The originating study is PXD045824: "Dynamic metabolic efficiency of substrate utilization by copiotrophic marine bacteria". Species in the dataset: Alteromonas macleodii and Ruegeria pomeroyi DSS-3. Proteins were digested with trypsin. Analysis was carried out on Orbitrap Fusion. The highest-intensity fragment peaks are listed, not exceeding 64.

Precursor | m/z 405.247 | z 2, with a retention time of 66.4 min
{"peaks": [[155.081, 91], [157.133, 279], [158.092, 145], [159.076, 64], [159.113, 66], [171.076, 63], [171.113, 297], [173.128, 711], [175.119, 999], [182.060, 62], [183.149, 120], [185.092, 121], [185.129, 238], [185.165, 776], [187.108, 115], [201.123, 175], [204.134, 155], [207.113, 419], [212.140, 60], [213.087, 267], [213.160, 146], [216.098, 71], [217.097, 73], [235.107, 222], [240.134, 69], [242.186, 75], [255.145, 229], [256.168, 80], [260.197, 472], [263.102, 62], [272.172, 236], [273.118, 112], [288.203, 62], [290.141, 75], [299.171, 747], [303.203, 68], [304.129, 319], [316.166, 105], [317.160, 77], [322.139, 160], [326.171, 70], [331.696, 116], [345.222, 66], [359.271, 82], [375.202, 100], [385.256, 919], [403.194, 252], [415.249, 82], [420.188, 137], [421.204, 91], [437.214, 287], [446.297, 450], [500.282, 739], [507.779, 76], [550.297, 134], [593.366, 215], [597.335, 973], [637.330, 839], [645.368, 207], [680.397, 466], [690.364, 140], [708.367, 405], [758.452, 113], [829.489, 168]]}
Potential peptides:
1) LVPDLPR (prob. 0.99)
Chemical formula: C37H64N10O10; Monoisotopic mass: 808.4807 Da; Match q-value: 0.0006; Source protein: MiaB-like tRNA modifying enzyme (SPO0277, Q5LX67); Measured neutral mass: 808.479 Da; Residues whose order the peaks leave open: L1-V2
Peak annotations:
m/z 158.092: y1-NH3
m/z 175.119: y1
m/z 185.165: a2
m/z 213.160: b2
m/z 255.145: y2-NH3
m/z 272.172: y2
m/z 299.171: y5++
m/z 326.171: int. PDL
m/z 385.256: y3
m/z 500.282: y4
m/z 597.335: y5
Probably co-isolated: GASFSVLK (2+, m/z 404.73): b3 216.098, y2 260.197, y4 446.297, y5 593.366, y6 680.397